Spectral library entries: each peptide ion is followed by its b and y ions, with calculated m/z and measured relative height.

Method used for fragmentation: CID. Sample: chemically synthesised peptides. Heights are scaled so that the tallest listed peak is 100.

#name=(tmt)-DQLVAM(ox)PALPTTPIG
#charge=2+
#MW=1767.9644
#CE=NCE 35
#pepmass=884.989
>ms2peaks
286.176;6 [y3] 387.224;3 [y4] 585.324;73 [y6] 586.340;18 [b3] 685.408;6 [b4]
698.408;6 [y7] 756.445;5 [b5] 866.498;34 [y9] 903.481;32 [b6] 1013.534;4 [y10]
1071.571;6 [b8] 1084.571;3 [y11] 1183.639;5 [y12] 1184.655;100 [b9] 1382.755;2 [b11]
1483.803;12 [b12]
$$$$

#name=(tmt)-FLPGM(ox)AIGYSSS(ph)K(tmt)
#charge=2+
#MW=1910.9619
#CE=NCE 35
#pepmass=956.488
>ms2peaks
376.276;22 [y1] 377.239;12 [b1] 490.323;25 [b2] 543.274;2 [y2] 587.375;3 [b3]
630.306;5 [y3] 644.397;3 [b4] 663.304;2 [y10++] 711.831;2 [y11++] 717.338;3 [y4]
791.432;3 [b5] 862.469;100 [b6] 880.401;14 [y5] 937.423;11 [y6] 975.553;7 [b7]
1032.575;3 [b8] 1050.507;5 [y7] 1121.544;5 [y8] 1195.638;5 [b9] 1282.670;3 [b10]
1325.601;7 [y10] 1369.702;2 [b11] 1422.654;12 [y11] 1535.738;4 [y12] 1536.701;4 [b12]
$$$$

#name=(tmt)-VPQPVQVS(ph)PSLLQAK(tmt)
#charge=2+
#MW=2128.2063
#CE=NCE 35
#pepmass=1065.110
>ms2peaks
329.239;14 [b1] 376.276;11 [y1] 447.313;8 [y2] 554.350;14 [b3] 575.371;8 [y3]
576.815;2 [y8++] 651.403;2 [b4] 688.456;14 [y4] 739.913;31 [y11++] 750.471;10 [b5]
788.439;12 [y12++] 801.540;7 [y5] 852.468;91 [y13++] 878.530;13 [b6] 888.572;4 [y6]
900.995;22 [y14++] 977.598;21 [b7] 985.624;100 [y7] 1144.596;3 [b8] 1152.623;9 [y8]
1241.649;1 [b9] 1251.691;7 [y9] 1328.681;2 [b10] 1441.765;2 [b11] 1478.818;9 [y11]
1554.849;3 [b12] 1575.871;10 [y12] 1682.908;3 [b13] 1703.929;18 [y13] 1753.945;4 [b14]
1800.982;17 [y14]
$$$$

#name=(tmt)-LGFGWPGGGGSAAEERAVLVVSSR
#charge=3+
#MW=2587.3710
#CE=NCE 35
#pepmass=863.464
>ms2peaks
343.254;9 [b1] 349.183;2 [y3] 400.276;7 [b2] 415.758;1 [y8++] 448.251;8 [y4]
493.809;18 [y9++] 547.344;15 [b3] 558.330;32 [y10++] 604.366;18 [b4] 622.852;1 [y11++]
658.370;2 [y12++] 660.404;11 [y6] 693.889;8 [y13++] 737.405;1 [y14++] 759.472;6 [y7]
765.915;4 [y15++] 790.445;46 [b5] 794.426;4 [y16++] 822.937;5 [y17++] 830.509;20 [y8]
851.448;9 [y18++] 879.942;4 [b16++] 887.498;1 [b6] 899.974;100 [y19++] 915.460;5 [b17++]
944.519;4 [b7] 964.994;13 [b18++] 986.611;3 [y9] 993.014;7 [y20++] 1001.541;2 [b8]
1021.536;64 [b19++] 1058.562;2 [b9] 1071.071;25 [b20++] 1095.059;8 [y22++] 1115.653;6 [y10]
1120.605;15 [b21++] 1123.569;71 [y23++] 1164.121;5 [b22++] 1202.616;4 [b11] 1207.637;17 [b23++]
1273.653;3 [b12] 1344.690;2 [b13] 1473.802;11 [y14] 1602.775;5 [b15]
$$$$

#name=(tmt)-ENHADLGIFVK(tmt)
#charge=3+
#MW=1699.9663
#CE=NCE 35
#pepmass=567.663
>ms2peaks
305.661;4 [b3++] 311.710;1 [y3++] 341.180;4 [b4++] 359.213;1 [b1] 376.276;28 [y1]
398.693;26 [b5++] 455.235;22 [b6++] 475.344;41 [y2] 483.746;100 [b7++] 540.288;96 [b8++]
546.337;1 [y8++] 610.315;2 [b3] 613.822;59 [b9++] 614.866;5 [y9++] 622.413;66 [y3]
663.356;26 [b10++] 735.497;8 [y4] 792.518;14 [y5] 796.379;2 [b5] 905.602;3 [y6]
909.463;1 [b6] 966.484;1 [b7] 1020.629;2 [y7] 1079.568;2 [b8]
$$$$

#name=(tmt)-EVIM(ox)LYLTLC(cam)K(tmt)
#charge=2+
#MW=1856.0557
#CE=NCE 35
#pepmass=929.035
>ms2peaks
359.213;21 [b1] 376.276;60 [y1] 432.265;6 [y5++] 458.281;30 [b2] 513.796;8 [y6++]
536.306;47 [y2] 570.338;11 [y7++] 571.365;45 [b3] 643.856;8 [y8++] 649.390;30 [y3]
700.398;19 [y9++] 718.401;40 [b4] 749.932;21 [y10++] 750.438;68 [y4] 831.485;49 [b5]
863.522;100 [y5] 994.548;38 [b6] 1026.586;58 [y6] 1107.632;32 [b7] 1139.670;36 [y7]
1208.680;19 [b8] 1286.705;25 [y8] 1321.764;6 [b9] 1399.789;15 [y9] 1481.795;26 [b10]
1498.857;23 [y10]
$$$$

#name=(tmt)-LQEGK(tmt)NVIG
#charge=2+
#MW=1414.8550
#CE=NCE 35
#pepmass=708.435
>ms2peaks
343.254;11 [b1] 471.313;8 [b2] 507.821;9 [b5++] 564.843;28 [b6++] 600.355;68 [b3]
614.377;70 [b7++] 657.377;12 [b4] 670.919;100 [b8++] 759.493;2 [y5] 816.514;19 [y6]
945.557;8 [y7] 1073.615;14 [y8]
$$$$

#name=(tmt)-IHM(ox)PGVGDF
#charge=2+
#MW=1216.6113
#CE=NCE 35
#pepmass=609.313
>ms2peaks
281.113;2 [y2] 343.254;10 [b1] 362.704;2 [b4++] 391.215;32 [b5++] 437.203;7 [y4]
438.189;2 [y8++] 440.749;53 [b6++] 469.260;13 [b7++] 480.313;35 [b2] 494.225;3 [y5]
526.773;100 [b8++] 591.277;84 [y6] 627.349;66 [b3] 724.401;2 [b4] 738.313;13 [y7]
781.423;4 [b5] 875.372;12 [y8] 880.491;5 [b6] 937.513;1 [b7] 1052.540;2 [b8]
$$$$

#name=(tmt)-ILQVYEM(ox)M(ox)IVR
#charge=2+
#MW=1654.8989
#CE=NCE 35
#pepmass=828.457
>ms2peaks
343.254;100 [b1] 456.338;67 [b2] 584.397;83 [b3] 681.342;50 [y5] 683.465;83 [b4]
810.385;83 [y6] 846.529;33 [b5] 973.448;50 [y7] 975.571;83 [b6] 1072.517;50 [y8]
1122.607;17 [b7] 1200.575;50 [y9] 1313.659;83 [y10] 1481.795;33 [b10]
$$$$

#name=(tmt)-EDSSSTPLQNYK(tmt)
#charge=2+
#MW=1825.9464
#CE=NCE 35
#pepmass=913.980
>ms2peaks
359.213;7 [b1] 376.276;16 [y1] 474.240;55 [b2] 496.292;1 [y6++] 539.339;16 [y2]
561.272;10 [b3] 648.304;14 [b4] 653.382;29 [y3] 735.336;20 [b5] 781.441;19 [y4]
836.383;50 [b6] 894.525;5 [y5] 933.436;2 [b7] 991.577;100 [y6] 1046.520;16 [b8]
1092.625;19 [y7] 1174.579;24 [b9] 1179.657;16 [y8] 1266.689;13 [y9] 1288.622;14 [b10]
1353.721;48 [y10] 1451.685;13 [b11] 1468.748;12 [y11]
$$$$

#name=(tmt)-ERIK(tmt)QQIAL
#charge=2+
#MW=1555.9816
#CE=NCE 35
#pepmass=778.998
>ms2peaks
359.213;2 [b1] 493.332;4 [b4++] 515.314;3 [b2] 557.361;10 [b5++] 599.895;15 [y8++]
621.390;78 [b6++] 677.932;58 [b7++] 713.451;100 [b8++] 929.598;4 [y6] 985.656;3 [b4]
1042.682;4 [y7] 1113.714;3 [b5] 1198.783;2 [y8] 1241.773;2 [b6]
$$$$

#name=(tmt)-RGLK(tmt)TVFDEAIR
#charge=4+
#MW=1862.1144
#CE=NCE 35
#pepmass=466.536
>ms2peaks
175.119;12 [y1] 193.639;2 [b1++] 222.150;1 [b2++] 244.645;1 [y4++] 288.203;2 [y2]
305.216;2 [b4+++] 338.899;8 [b5+++] 359.240;15 [y3] 371.922;11 [b6+++] 375.693;2 [y6++]
386.271;1 [b1] 420.945;11 [b7+++] 436.589;1 [y9+++] 443.293;2 [b2] 457.321;4 [b4++]
459.287;100 [b8+++] 475.751;1 [y8++] 488.283;31 [y4] 493.291;5 [y11+++] 502.301;41 [b9+++]
507.845;2 [b5++] 525.980;41 [b10+++] 557.379;9 [b6++] 563.675;21 [b11+++] 603.310;14 [y5]
630.913;2 [b7++] 688.427;9 [b8++] 710.922;2 [y10++] 739.432;3 [y11++] 750.378;11 [y6]
752.948;6 [b9++] 788.467;13 [b10++] 849.446;2 [y7] 950.494;1 [y8]
$$$$

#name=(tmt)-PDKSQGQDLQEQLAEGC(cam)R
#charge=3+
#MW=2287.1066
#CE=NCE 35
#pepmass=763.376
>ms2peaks
285.676;4 [b3++] 329.192;9 [b4++] 335.150;4 [y2] 353.171;9 [y6++] 392.171;48 [y3]
393.221;13 [b5++] 417.200;9 [y7++] 481.722;4 [y8++] 485.761;26 [b7++] 521.214;57 [y4]
543.275;83 [b8++] 545.751;13 [y9++] 570.345;30 [b3] 592.251;100 [y5] 599.817;26 [b9++]
602.293;9 [y10++] 657.377;26 [b4] 659.806;17 [y11++] 663.846;78 [b10++] 705.335;78 [y6]
723.836;39 [y12++] 728.367;65 [b11++] 752.346;48 [y13++] 785.435;26 [b5] 792.397;57 [b12++]
816.376;17 [y14++] 833.393;57 [y7] 842.457;17 [b6] 848.939;35 [b13++] 859.892;13 [y15++]
884.457;26 [b14++] 923.939;9 [y16++] 948.979;35 [b15++] 962.436;70 [y8] 970.516;17 [b7]
977.489;9 [b16++] 981.453;4 [y17++] 1057.505;30 [b17++] 1085.542;22 [b8] 1090.495;57 [y9]
1198.627;17 [b9] 1203.579;22 [y10] 1318.606;17 [y11]
$$$$

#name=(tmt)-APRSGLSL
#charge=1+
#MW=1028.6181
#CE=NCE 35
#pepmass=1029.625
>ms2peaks
301.207;19 [b1] 398.260;4 [b2] 476.271;3 [y5] 554.361;38 [b3] 632.373;4 [y6]
641.393;12 [b4] 698.415;10 [b5] 729.425;100 [y7] 811.499;24 [b6] 898.531;67 [b7]
$$$$